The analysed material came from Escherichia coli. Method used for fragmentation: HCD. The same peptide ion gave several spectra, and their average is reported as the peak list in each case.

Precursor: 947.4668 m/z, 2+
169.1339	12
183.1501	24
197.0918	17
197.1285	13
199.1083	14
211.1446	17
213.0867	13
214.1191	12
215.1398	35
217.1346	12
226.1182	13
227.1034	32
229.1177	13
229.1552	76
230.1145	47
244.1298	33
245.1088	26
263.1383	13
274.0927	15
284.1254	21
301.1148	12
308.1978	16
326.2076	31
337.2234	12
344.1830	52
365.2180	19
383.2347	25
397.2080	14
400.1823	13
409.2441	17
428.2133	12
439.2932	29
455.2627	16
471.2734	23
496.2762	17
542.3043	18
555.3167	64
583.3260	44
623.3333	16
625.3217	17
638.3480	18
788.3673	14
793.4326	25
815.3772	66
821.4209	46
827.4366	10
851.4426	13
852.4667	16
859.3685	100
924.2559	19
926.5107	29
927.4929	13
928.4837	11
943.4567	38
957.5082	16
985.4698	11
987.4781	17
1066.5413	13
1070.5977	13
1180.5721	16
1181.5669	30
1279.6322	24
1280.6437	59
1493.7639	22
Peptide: LTN[Deamidated]AN[Deamidated]VVDDVIDFMLGR 90%
Chemical formula: C82H132N20O29S
Theoretical neutral mass: 1892.9190 Da
Share of listed intensity explained: 9%
Species: Escherichia coli
Assignments:
b2-H2O 197.1285
b2 215.1398
y5 623.3333
y7 851.4426
y10 1180.5721
y11 1279.6322
y13 1493.7639